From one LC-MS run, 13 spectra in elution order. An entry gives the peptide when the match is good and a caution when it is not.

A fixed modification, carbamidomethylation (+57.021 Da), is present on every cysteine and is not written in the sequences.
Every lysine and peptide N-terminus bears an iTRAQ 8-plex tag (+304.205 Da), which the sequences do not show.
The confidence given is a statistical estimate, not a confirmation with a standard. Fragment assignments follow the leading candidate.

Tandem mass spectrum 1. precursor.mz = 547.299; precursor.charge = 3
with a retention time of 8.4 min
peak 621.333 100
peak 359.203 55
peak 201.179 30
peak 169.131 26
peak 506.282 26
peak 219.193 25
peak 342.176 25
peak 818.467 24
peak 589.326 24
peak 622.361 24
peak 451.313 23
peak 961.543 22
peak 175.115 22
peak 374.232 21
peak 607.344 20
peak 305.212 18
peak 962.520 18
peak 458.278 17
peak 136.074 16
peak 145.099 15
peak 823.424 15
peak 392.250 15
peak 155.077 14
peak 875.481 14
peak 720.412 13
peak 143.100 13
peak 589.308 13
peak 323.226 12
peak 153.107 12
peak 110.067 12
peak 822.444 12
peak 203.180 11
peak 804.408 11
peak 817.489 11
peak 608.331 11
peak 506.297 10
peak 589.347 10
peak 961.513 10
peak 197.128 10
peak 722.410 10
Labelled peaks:
359.203 y3 +PSR
458.278 y4 +V
621.333 y5 +Y
720.412 y6 +V
961.513 y9 +SGP
392.250 b1 +S
506.282 b2 +N
607.344 b3 +T
822.444 b6 +ASG
342.176 y3-NH3
589.326 b3-H2O
804.408 b6-H2O
197.128 internal PV
136.074 imm Y
962.520 y9 iso1
Matches:
1. SNTASGPVYVPSR isolated at M+1, probability 0.99
Modified residues: only the fixed ones | Formula: C64[13C]7H115N20[15N]O23 | Observed mass: 1638.875 Da (M+1 peak)

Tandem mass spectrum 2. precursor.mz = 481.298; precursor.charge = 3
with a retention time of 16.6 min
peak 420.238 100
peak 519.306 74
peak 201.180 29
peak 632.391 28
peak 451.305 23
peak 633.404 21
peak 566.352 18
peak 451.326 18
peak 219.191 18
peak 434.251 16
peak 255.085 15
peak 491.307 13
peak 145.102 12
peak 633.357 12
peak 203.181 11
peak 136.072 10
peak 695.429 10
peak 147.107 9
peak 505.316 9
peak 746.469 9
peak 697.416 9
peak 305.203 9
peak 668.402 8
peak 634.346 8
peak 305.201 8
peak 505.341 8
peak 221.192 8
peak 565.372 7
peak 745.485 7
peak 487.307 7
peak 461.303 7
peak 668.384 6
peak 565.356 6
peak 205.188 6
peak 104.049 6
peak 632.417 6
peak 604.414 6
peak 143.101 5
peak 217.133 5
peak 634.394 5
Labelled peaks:
451.326 y1 +K
565.356 y2 +N
420.238 b1 +D
519.306 b2 +V
632.391 b3 +I
745.485 b4 +I
491.307 a2
Matches:
1. DVIIMNK isolated at M+1, probability 0.95
2. DVIIMN(+0.98)K, probability 0.05
Deamidation and a 13C precursor both add about 1 Da.
Modified residues: only the fixed ones | Formula: C50[13C]14H113N15[15N]2O17S | Observed mass: 1440.872 Da (M+1 peak)

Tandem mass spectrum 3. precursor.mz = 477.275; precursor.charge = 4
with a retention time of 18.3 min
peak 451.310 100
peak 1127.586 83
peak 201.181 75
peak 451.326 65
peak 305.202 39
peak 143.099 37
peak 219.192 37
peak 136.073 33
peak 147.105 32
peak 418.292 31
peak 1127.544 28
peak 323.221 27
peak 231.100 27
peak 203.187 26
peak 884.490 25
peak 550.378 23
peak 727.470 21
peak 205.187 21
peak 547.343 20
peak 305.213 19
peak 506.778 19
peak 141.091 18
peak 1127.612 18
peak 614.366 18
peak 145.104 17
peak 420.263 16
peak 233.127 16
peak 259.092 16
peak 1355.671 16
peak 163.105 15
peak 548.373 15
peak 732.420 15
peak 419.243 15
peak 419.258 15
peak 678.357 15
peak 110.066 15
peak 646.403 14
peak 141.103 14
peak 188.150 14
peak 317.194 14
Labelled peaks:
451.326 y1 +K
550.378 y2 +V
884.490 b4
506.778 b5(2+) +Q
1127.586 b6 +D
1355.671 b8 +VE
678.357 b8(2+)
727.470 a3
305.213 cleaved tag
Matches:
1. RFFEQDVEVK isolated at M+1, probability 0.95
Modified residues: only the fixed ones | Formula: C73[13C]14H137N21[15N]2O24 | Observed mass: 1905.071 Da (M+1 peak)

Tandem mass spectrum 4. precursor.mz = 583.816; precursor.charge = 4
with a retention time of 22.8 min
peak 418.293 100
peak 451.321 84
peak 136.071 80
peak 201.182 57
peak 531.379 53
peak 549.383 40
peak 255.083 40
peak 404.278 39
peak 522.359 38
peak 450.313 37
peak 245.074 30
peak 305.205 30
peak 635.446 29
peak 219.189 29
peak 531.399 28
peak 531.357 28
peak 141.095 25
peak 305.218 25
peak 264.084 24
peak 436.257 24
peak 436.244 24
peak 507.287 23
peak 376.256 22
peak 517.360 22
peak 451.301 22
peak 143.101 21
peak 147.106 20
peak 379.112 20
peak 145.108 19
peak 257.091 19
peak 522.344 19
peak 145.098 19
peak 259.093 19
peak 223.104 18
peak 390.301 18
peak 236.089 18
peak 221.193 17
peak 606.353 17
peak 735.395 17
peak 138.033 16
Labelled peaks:
451.321 y1 +K
522.359 y2 +A
635.446 y3 +L
418.293 b1 +I
531.379 b2 +I
390.301 a1
Matches:
1. IIYGGSVN(+0.98)GGNCAELAK, probability 0.40
2. IIYGGSVNGGNCAELAK isolated at M+1, probability 0.30
3. IIYGGSVNGGN(+0.98)CAELAK, probability 0.05
4. something else, probability 0.25
Deamidation and a 13C precursor both add about 1 Da.
Observed mass: 2331.235 Da

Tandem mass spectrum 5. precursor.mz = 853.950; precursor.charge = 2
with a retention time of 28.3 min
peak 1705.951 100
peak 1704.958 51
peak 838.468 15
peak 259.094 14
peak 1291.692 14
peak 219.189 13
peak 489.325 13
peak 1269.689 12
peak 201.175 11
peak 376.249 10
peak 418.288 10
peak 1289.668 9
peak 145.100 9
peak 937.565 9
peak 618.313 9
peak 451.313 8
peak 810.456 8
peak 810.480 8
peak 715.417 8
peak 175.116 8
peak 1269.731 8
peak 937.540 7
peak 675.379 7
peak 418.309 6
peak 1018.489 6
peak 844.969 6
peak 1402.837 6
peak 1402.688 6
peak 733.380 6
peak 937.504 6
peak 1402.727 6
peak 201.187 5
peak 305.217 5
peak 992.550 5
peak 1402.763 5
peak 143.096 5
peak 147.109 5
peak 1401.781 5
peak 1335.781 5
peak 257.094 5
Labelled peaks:
175.116 y1 +R
618.313 y5
418.288 b1 +L
489.325 b2 +A
Matches:
1. LASIGLDN(+0.98)TEVNR, probability 0.50
2. LASIGLDNTEVNR isolated at M+1, probability 0.15
3. something else, probability 0.35
Deamidation and a 13C precursor both add about 1 Da.
Observed mass: 1705.885 Da

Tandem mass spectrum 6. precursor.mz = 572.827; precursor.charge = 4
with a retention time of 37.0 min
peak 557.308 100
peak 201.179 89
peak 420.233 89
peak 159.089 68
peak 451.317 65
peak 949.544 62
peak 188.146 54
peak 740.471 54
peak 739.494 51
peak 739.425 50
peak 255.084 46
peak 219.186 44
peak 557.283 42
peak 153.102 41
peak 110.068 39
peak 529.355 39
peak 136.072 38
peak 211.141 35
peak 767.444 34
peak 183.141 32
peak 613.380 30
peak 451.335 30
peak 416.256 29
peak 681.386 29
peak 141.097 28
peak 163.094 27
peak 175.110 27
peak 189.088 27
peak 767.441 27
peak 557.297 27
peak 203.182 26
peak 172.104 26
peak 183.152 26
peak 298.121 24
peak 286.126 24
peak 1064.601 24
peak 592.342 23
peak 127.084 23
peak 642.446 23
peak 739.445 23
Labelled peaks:
416.256 y4
529.355 y5 +L
739.494 y7 +PL
420.233 b1 +D
557.297 b2 +H
767.441 b4 +PI
1064.601 b7 +ISP
949.544 b6-H2O
Matches:
1. DHPIISPMGPQAPLLAGLR isolated at M+1, probability 0.70
2. something else, probability 0.30
Observed mass: 2287.279 Da (M+1 peak)

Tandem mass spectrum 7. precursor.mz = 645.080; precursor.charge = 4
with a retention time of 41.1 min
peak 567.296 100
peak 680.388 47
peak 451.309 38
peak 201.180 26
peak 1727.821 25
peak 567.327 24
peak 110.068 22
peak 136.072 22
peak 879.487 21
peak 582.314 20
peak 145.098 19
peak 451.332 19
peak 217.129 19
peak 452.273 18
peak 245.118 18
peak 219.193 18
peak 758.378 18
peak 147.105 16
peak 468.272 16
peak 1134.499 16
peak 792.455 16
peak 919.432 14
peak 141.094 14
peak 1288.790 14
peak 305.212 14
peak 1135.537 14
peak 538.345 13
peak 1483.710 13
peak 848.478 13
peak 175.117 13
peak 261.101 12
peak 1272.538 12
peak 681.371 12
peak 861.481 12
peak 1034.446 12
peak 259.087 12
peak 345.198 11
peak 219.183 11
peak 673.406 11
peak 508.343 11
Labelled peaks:
175.117 y1 +R
758.378 y5
1134.499 y8 +TDC
1483.710 y11 +VLH
1727.821 y13 +PF
452.273 b1 +F
680.388 b3 +DL
848.478 b5 +PA
305.212 cleaved tag
Matches:
1. FDLPAPFVLHTDCPHYWR isolated at M+2, probability 0.35
2. something else, probability 0.65
Observed mass: 2576.291 Da (M+2 peak)

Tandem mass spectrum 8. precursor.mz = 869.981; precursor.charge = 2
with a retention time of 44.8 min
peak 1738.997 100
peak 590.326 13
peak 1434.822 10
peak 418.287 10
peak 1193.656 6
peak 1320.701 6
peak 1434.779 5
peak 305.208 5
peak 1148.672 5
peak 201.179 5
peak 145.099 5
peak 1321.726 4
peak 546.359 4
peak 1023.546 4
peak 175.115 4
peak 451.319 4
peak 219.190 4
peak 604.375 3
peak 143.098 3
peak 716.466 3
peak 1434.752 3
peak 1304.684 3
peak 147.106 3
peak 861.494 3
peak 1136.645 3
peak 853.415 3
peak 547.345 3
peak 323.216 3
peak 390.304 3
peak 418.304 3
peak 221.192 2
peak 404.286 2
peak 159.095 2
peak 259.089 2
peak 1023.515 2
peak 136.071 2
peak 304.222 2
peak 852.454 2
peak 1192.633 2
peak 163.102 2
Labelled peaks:
590.326 y5
1192.633 y11
1320.701 y12 +Q
418.304 b1 +L
546.359 b2 +Q
716.466 b4 +GL
1148.672 b8
390.304 a1
Matches:
1. LQGLGIFDSTNLR isolated at M+1, probability 0.70
2. something else, probability 0.30
Observed mass: 1737.947 Da (M+1 peak)

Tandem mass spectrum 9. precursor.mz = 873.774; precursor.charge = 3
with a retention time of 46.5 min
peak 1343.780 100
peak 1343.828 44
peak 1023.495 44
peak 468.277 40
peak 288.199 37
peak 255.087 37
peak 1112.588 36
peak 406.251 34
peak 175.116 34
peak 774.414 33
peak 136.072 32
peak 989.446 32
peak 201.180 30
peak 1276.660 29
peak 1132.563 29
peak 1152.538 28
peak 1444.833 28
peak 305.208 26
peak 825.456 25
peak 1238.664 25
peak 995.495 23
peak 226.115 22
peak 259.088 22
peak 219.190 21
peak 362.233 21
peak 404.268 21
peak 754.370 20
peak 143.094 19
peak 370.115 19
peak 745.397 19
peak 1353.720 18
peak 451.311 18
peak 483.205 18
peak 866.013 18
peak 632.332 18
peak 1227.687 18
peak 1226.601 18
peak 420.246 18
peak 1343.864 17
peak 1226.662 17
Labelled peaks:
175.116 y1 +R
774.414 y6
1112.588 y9 +PQL
1023.495 b8
995.495 a8
Matches:
1. VSDTSGN(+0.98)GLASVNPQLEELLDR, probability 0.45
2. something else, probability 0.55
Observed mass: 2618.300 Da

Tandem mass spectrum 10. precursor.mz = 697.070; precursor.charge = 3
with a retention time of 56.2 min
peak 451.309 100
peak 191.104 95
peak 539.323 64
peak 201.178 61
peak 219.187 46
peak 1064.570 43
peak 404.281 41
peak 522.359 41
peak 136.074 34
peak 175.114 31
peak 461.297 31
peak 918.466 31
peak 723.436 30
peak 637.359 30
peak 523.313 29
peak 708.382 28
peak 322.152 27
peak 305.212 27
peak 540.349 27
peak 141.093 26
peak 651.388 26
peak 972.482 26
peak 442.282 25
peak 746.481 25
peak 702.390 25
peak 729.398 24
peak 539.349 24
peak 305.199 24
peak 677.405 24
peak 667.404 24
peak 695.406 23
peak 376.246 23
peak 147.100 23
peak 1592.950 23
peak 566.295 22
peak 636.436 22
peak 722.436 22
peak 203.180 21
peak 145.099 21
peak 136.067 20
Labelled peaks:
451.309 y1 +K
522.359 y2 +A
376.246 b1 +A
523.313 b2 +F
651.388 b3 +Q
1064.570 b7
746.481 y4-NH3
305.212 cleaved tag
Matches:
1. AFQAVDQFLQIAK isolated at M+2, probability 0.95
Modified residues: only the fixed ones | Formula: C83[13C]14H155N23[15N]2O25 | Observed mass: 2088.188 Da (M+2 peak)

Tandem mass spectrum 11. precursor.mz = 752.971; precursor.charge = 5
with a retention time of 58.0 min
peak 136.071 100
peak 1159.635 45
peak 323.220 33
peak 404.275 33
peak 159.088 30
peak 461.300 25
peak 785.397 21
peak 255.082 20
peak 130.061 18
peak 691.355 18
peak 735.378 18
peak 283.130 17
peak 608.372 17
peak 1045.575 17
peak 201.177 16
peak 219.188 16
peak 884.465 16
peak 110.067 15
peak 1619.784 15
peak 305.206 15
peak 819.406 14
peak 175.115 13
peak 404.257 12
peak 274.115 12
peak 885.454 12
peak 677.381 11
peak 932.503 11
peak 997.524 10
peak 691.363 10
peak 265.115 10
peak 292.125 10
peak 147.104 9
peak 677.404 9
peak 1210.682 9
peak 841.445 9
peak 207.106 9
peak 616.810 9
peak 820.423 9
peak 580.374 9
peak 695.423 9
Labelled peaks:
735.378 y6
404.275 b1 +V
616.810 b8(2+)
1619.784 b12
Matches:
1. VRGDEQENEGSNIFSGFAQEFLQHAFQVDR isolated at M+2, probability 0.50
2. VRGDEQENEGSN(+0.98)IFSGFAQEFLQHAFQVDR isolated at M+1, probability 0.05
3. something else, probability 0.45
Deamidation and a 13C precursor both add about 1 Da.
Observed mass: 3759.819 Da (M+2 peak)

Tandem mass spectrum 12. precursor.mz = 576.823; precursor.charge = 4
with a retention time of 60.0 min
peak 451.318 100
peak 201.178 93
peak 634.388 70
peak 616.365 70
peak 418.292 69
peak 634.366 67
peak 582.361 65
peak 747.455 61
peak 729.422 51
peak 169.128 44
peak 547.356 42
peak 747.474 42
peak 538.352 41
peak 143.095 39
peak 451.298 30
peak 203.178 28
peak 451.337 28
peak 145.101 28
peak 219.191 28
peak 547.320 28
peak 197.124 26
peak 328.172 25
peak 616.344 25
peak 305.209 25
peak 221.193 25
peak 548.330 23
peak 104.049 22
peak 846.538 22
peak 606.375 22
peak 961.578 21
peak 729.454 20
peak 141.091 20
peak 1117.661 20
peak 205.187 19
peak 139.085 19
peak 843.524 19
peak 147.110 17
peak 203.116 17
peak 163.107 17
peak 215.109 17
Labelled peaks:
451.318 y1 +K
582.361 y2 +M
729.422 y3 +F
418.292 b1 +L
634.366 b3 +ES
747.455 b4 +L
846.538 b5 +V
616.365 b3-H2O
729.454 b4-H2O
606.375 a3
Matches:
1. LESLVNSSPVMLFMK isolated at M+1, probability 0.90
2. LESLVN(+0.98)SSPVMLFMK, probability 0.05
Deamidation and a 13C precursor both add about 1 Da.
Modified residues: only the fixed ones | Formula: C90[13C]14H175N23[15N]2O28S2 | Observed mass: 2303.263 Da (M+1 peak)

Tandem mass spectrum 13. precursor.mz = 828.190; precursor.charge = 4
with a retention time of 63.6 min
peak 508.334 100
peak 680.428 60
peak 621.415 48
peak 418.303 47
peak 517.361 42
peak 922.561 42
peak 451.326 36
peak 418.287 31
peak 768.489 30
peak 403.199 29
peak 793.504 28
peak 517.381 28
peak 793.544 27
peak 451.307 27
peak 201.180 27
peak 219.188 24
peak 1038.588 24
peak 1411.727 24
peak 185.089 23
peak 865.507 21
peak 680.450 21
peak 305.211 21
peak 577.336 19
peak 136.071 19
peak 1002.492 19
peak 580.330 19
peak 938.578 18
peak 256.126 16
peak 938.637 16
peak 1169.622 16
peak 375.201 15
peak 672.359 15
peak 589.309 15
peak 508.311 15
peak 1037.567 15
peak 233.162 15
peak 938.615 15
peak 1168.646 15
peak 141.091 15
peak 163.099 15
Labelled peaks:
451.326 y1 +K
508.334 y2 +G
621.415 y3 +L
768.489 y4 +F
938.615 y6 +GL
418.303 b1 +I
517.361 b2 +V
680.428 b3 +Y
793.504 b4 +I
922.561 b5 +E
1037.567 b6 +D
1168.646 b7 +M
1411.727 b9 +NE
375.201 internal AFVG
403.199 internal PSAF
305.211 cleaved tag
Matches:
1. IVYIEDMNEGLESAPSAFVGLFLGK isolated at M+2, probability 0.70
2. IVYIEDMN(+0.98)EGLESAPSAFVGLFLGK isolated at M+1, probability 0.25
Deamidation and a 13C precursor both add about 1 Da.
Observed mass: 3308.731 Da (M+2 peak)

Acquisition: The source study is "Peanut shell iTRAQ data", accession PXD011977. The sample was prepared from Arachis hypogaea. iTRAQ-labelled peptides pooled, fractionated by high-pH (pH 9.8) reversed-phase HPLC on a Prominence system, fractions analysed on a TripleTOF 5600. The digesting enzyme was trypsin. The data come from TripleTOF 5600.